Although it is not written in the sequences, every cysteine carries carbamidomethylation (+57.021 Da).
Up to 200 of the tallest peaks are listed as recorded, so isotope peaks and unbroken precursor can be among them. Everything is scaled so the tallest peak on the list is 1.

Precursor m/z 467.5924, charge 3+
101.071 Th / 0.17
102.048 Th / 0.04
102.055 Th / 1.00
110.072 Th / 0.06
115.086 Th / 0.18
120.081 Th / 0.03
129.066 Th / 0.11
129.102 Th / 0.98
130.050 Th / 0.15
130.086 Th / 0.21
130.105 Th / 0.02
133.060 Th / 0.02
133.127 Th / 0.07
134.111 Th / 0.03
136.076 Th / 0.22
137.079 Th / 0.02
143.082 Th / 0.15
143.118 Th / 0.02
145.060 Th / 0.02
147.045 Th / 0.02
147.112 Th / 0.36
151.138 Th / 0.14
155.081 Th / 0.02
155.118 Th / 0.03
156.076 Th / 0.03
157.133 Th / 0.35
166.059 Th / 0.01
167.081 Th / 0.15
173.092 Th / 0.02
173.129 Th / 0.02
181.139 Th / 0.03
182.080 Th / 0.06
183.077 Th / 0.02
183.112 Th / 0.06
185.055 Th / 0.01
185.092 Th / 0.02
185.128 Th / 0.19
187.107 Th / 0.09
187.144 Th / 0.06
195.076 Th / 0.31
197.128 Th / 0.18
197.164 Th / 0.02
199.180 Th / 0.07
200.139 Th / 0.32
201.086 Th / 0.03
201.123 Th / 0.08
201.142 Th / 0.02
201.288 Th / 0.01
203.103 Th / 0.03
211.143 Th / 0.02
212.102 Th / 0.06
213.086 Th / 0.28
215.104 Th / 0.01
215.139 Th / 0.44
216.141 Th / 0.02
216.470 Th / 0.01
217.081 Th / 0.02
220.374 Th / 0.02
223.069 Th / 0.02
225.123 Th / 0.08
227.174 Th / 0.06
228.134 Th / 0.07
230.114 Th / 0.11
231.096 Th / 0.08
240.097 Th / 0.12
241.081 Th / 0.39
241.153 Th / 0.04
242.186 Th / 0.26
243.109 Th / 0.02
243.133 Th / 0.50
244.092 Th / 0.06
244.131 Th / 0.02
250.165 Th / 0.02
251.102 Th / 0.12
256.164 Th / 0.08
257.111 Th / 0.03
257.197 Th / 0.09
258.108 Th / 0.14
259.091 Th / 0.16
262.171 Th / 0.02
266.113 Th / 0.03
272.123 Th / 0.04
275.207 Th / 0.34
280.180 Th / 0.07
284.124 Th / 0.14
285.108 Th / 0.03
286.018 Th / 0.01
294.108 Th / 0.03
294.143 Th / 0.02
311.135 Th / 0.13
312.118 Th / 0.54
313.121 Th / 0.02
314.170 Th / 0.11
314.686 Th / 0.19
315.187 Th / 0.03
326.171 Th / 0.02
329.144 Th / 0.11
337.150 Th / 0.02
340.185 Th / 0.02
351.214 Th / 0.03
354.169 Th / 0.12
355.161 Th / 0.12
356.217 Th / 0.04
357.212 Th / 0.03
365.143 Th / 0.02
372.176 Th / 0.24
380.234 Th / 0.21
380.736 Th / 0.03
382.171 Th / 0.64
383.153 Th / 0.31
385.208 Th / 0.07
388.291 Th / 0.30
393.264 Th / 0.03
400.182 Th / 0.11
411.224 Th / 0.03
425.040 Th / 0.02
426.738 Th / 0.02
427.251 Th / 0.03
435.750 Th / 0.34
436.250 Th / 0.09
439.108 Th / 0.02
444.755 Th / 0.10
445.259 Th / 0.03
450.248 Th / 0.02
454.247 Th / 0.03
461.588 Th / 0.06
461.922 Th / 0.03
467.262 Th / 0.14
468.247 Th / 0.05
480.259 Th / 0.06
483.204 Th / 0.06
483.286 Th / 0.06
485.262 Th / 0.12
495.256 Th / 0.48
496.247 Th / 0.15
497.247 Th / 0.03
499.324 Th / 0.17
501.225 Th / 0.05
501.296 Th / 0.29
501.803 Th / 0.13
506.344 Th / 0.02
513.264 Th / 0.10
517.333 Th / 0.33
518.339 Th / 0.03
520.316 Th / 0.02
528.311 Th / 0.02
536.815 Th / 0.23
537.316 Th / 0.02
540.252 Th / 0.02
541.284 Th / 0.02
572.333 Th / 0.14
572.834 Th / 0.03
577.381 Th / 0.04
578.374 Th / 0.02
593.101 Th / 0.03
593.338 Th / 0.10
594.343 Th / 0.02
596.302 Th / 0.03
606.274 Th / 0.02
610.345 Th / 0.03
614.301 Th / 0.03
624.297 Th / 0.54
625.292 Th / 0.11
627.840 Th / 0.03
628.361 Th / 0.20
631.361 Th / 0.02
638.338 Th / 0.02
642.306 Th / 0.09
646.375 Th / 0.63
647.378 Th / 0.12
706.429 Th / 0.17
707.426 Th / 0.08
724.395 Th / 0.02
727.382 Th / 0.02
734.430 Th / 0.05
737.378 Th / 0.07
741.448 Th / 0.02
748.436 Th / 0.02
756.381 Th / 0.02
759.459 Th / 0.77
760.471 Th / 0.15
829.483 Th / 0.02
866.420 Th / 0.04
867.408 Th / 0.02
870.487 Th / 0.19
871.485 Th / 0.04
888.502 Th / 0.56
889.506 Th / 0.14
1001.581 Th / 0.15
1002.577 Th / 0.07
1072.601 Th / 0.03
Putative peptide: QEAALELEELKK
Confidence in the match: almost certain
PTMs: none; Formula: C61H105N15O22; Mass error: -0.3 ppm; Share of listed intensity explained: 72%; Backbone bonds with an ion: 10 of 11
Assigned peaks: a1 at 101.071; immonium E at 102.055; int(AA-28) at 115.086; y1-18 at 129.102; y1-17 at 130.086; y1-18 isotope at 130.105; int(AA) at 143.082; y1 at 147.112; int(AL-28) at 157.133; int(EA-28) at 173.092; int(EA-18) at 183.077; int(AL) at 185.128; int(EA) at 201.086; int(LE-28) at 215.139; int(LE-28) isotope at 216.141; int(LE-18) at 225.123; a2 at 230.114; int(EE-28) at 231.096; b2-18 at 240.097; b2-17 at 241.081; int(LK) at 242.186; int(LE) at 243.133; y4-18(2+) at 250.165; int(AAL) at 256.164; y2-18 at 257.197; b2 at 258.108; int(EE) at 259.091; int(EAA) at 272.123; y2 at 275.207; b3-18 at 311.135; b3-17 at 312.118; b3-17 isotope at 313.121; int(ALE) at 314.170; y5-18(2+) at 314.686; y5-18(2+) isotope at 315.187; b3 at 329.144; int(LEL) at 356.217; int(ELE) at 372.176; y6(2+) at 380.234; y6(2+) isotope at 380.736; b4-18 at 382.171; b4-17 at 383.153; int(EAAL) at 385.208; y3 at 388.291; b4 at 400.182; int(ALEL) at 427.251; y7-18(2+) at 435.750; y7-18(2+) isotope at 436.250; y7(2+) at 444.755; y7(2+) isotope at 445.259; p-18(3+) at 461.588; p-18(3+) isotope at 461.922; int(LELE) at 485.262; b5-18 at 495.256; y4-18 at 499.324; y8(2+) at 501.296; b5 at 513.264; y4 at 517.333; y4 isotope at 518.339; y9(2+) at 536.815; y9(2+) isotope at 537.316; y10(2+) at 572.333; y10(2+) isotope at 572.834; b6-18 at 624.297; y5-18 at 628.361; b6 at 642.306; y5 at 646.375; y5 isotope at 647.378; b7-18 at 737.378; y6-18 at 741.448; y6 at 759.459; b8-18 at 866.420; b8-17 at 867.408; y7-18 at 870.487; y7-18 isotope at 871.485; y7 at 888.502; y7 isotope at 889.506; y8 at 1001.581; y8 isotope at 1002.577

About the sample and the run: Sample source (organism): Homo sapiens. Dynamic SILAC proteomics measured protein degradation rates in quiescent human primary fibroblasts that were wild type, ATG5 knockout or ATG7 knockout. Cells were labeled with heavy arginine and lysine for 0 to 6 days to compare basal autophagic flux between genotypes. Recorded for this sample: strain: HCA2-hTert; material: primary fibroblasts; genotype: wild type; treatment: heavy SILAC labeling (13C6 Arg, 13C6 Lys); time: 4 days of labeling; medium: SILAC MEM with 15% dialyzed FBS; setting: confluent quiescent culture; fraction: 2. Ions fragmented via HCD.